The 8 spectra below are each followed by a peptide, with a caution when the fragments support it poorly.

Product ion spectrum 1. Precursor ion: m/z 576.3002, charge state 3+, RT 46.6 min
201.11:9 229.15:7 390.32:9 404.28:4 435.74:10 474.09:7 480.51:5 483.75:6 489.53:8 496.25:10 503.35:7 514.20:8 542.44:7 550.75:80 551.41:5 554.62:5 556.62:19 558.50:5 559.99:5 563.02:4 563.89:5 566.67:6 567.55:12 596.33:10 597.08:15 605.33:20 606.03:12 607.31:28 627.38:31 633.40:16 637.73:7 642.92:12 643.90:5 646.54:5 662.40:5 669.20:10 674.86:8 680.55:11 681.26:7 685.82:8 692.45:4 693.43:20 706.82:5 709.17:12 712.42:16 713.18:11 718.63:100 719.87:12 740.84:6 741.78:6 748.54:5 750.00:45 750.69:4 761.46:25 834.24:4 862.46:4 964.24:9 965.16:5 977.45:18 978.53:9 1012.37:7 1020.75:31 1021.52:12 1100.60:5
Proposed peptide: no peptide assigned
Neutral mass: 1725.879 Da

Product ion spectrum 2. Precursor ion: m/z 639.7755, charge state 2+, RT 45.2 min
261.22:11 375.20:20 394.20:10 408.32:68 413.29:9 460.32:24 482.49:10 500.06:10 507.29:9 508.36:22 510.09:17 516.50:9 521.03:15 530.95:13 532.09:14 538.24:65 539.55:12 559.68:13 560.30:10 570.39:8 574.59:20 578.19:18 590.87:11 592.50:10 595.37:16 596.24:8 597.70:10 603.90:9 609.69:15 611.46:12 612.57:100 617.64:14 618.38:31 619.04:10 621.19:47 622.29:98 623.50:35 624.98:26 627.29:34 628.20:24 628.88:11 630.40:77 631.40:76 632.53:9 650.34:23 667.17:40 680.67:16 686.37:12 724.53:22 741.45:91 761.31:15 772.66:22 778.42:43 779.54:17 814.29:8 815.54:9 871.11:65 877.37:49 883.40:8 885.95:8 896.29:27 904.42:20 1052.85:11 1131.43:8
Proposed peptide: YN(-nh3)NYEGFNFK (0.55); alternatively YNN(-nh3)YEGFNFK (0.20); alternatively anything else (0.25)
Neutral mass: 1277.536 Da
Identified fragments (top candidate):
  261.22 b2
  375.20 b3
  408.32 y3
  510.09 y8²⁺ or a4
  538.24 b4
  595.37 y5-NH3
  612.57 y5
  630.40 precursor-H2O²⁺
  650.34 b5-NH3
  667.17 b5
  741.45 y6
  904.42 y7

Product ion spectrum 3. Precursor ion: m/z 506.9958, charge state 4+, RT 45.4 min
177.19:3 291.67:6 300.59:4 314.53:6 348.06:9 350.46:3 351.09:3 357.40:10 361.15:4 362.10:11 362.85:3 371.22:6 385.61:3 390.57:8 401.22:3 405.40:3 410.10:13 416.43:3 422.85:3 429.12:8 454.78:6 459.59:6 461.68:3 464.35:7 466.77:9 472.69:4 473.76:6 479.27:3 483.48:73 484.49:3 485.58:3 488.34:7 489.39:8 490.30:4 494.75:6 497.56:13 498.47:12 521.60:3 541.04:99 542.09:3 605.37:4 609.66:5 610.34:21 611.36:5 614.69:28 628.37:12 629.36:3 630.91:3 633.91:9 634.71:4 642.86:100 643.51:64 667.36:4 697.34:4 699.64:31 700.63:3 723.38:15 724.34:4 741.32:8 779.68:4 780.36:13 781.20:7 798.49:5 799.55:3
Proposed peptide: Q(deam)M(ox)HDVLGFDGVRPAYFR (0.80); alternatively anything else (0.20)
Neutral mass: 2023.954 Da
Identified fragments:
  410.10 y10³⁺
  466.77 y12³⁺
  483.48 y8²⁺
  541.04 y9²⁺
  610.34 b5-H2O
  611.36 b5-H2O M+1
  614.69 y10²⁺
  628.37 b5
  629.36 b5 M+1
  633.91 y11-H2O²⁺
  642.86 y11²⁺
  699.64 y12²⁺
  723.38 b6-H2O
  741.32 b6
  780.36 b7-H2O
  781.20 b7-H2O M+1
  798.49 b7
  799.55 b7 M+1

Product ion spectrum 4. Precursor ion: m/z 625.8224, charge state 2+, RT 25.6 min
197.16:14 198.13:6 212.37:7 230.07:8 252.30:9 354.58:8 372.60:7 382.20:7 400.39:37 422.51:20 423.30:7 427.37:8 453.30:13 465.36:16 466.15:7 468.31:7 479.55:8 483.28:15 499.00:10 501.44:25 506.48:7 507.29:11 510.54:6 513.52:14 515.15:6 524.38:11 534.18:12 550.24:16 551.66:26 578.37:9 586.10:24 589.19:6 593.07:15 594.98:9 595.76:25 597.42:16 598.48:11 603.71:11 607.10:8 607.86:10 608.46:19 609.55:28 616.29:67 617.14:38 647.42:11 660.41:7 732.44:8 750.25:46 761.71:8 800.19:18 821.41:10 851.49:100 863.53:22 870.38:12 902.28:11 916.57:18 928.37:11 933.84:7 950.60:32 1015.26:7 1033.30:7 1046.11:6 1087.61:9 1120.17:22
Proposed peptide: TGAAVTGAAEGFAK (0.99)
Modified residues: none | Precursor error: -0.0 ppm | Intensity explained: 33% | Backbone bonds with an ion: 6 of 13 | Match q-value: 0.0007 | Neutral mass: 1249.630 Da
Identified fragments:
  212.37 b3-H2O
  230.07 b3
  382.20 b5-H2O
  400.39 b5
  422.51 y4
  483.28 b6-H2O
  501.44 b6
  551.66 y5
  732.44 y8-H2O
  750.25 y8
  851.49 y9
  950.60 y10

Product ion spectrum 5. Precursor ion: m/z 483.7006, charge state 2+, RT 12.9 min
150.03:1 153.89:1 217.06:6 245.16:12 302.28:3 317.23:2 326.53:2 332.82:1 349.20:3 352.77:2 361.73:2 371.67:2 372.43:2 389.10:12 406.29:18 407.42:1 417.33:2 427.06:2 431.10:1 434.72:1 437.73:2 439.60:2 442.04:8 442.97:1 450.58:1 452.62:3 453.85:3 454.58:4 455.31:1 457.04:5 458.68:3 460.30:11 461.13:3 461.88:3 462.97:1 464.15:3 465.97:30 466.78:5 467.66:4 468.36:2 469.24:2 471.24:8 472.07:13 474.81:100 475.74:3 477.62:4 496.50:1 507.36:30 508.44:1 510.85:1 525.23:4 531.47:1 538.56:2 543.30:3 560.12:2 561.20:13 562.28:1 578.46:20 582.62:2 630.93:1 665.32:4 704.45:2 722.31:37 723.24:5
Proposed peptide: DEGSATGC(pam)R (0.75); alternatively anything else (0.25)
Neutral mass: 965.387 Da
Identified fragments:
  217.06 a2
  245.16 b2
  302.28 b3
  349.20 y2
  389.10 b4
  406.29 y3
  407.42 y3 M+1
  442.04 b5-H2O
  442.97 b5-H2O M+1
  460.30 b5
  461.13 b5 M+1
  474.81 precursor-H2O²⁺
  507.36 y4
  508.44 y4 M+1
  543.30 b6-H2O
  561.20 b6
  562.28 b6 M+1
  578.46 y5
  665.32 y6
  704.45 y7-H2O
  722.31 y7
  723.24 y7 M+1

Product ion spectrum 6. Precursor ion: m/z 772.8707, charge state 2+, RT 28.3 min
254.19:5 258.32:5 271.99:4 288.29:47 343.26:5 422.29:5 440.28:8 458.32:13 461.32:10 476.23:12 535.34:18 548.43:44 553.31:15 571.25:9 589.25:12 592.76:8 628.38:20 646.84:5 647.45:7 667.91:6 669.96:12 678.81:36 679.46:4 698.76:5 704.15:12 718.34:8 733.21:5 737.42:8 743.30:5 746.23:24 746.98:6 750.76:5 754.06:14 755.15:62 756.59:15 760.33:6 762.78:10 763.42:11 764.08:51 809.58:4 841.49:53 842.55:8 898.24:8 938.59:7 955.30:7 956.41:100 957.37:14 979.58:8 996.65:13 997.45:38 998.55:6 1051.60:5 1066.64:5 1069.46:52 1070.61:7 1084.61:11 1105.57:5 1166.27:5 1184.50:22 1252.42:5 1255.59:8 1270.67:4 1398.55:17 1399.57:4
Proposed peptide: STTADLN(deam)GHVSWQK (0.99)
Modified residues: deamidation on N7 | Precursor error: +0.1 ppm | Intensity explained: 63% | Backbone bonds with an ion: 11 of 13 | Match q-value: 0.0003 | Neutral mass: 1543.727 Da
Identified fragments:
  271.99 b3-H2O
  343.26 b4-H2O
  461.32 y3
  476.23 b5
  535.34 y9²⁺
  548.43 y4
  571.25 b6-H2O
  589.25 b6
  592.76 y10²⁺
  628.38 y11²⁺
  647.45 y5
  669.96 y12-H2O²⁺
  678.81 y12²⁺
  704.15 b7
  733.21 a8
  743.30 b8-H2O
  764.08 precursor-H2O²⁺
  841.49 y7
  842.55 y7 M+1
  898.24 b9
  956.41 y8
  957.37 y8 M+1
  997.45 b10
  998.55 b10 M+1
  1051.60 y9-H2O
  1069.46 y9
  1070.61 y9 M+1
  1184.50 y10
  1255.59 y11
  1270.67 b12
  1398.55 b13
  1399.57 b13 M+1

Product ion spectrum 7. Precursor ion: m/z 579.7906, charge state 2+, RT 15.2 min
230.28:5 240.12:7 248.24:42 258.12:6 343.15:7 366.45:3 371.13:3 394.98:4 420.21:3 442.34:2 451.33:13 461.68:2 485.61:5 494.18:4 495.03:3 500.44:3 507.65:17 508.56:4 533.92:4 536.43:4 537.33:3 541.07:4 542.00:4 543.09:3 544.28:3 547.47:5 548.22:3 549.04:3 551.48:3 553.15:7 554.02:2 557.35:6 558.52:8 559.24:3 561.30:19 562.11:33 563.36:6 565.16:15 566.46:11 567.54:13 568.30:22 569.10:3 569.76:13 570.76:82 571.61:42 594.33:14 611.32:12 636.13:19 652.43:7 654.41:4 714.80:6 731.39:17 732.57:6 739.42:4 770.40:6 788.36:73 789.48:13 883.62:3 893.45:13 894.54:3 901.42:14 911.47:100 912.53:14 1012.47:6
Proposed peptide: GSLIGHSSGN(deam)TK (0.99)
Modified residues: deamidation on N10 | Precursor error: -0.9 ppm | Intensity explained: 56% | Backbone bonds with an ion: 8 of 11 | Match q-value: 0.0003 | Neutral mass: 1157.567 Da
Identified fragments:
  240.12 b3-H2O
  248.24 y2
  258.12 b3
  420.21 y4
  451.33 y9²⁺
  570.76 precursor-H2O²⁺
  594.33 y6
  652.43 b7
  731.39 y7
  732.57 y7 M+1
  739.42 b8
  770.40 y8-H2O
  788.36 y8
  789.48 y8 M+1
  893.45 b10-H2O
  901.42 y9
  911.47 b10
  912.53 b10 M+1
  1012.47 b11

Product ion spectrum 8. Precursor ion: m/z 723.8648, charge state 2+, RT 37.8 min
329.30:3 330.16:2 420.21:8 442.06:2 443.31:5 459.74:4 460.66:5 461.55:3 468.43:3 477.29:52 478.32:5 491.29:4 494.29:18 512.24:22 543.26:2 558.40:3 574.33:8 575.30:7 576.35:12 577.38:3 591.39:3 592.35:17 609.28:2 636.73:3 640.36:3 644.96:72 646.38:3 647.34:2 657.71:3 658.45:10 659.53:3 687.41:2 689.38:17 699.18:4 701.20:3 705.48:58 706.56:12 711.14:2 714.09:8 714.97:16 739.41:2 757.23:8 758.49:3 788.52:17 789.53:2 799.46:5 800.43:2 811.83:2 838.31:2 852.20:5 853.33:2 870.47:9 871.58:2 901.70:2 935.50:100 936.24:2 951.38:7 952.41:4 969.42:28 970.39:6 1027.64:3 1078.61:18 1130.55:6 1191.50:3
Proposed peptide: GTPLE(me)PSDQVFSR (0.90)
Modified residues: methylation on E5 | Precursor error: -0.0 ppm | Intensity explained: 40% | Backbone bonds with an ion: 5 of 12 | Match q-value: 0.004 | Neutral mass: 1445.715 Da
Identified fragments:
  491.29 y4-NH3
  494.29 b5-H2O
  512.24 b5
  591.39 b6-H2O
  609.28 b6
  644.96 y11²⁺
  714.97 precursor-H2O²⁺
  838.31 y7
  935.50 y8
  1078.61 y9
  1191.50 y10

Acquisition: The analysed material came from Verticillium longisporum. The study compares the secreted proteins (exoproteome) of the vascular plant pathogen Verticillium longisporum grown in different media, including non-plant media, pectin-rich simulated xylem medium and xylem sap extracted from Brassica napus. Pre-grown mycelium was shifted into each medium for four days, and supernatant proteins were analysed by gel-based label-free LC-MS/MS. Proteins were cut into peptides with trypsin. Instrument and fragmentation method: LTQ Orbitrap Velos, CID. Fragments were measured at unit resolution, so match them within 0.5 m/z.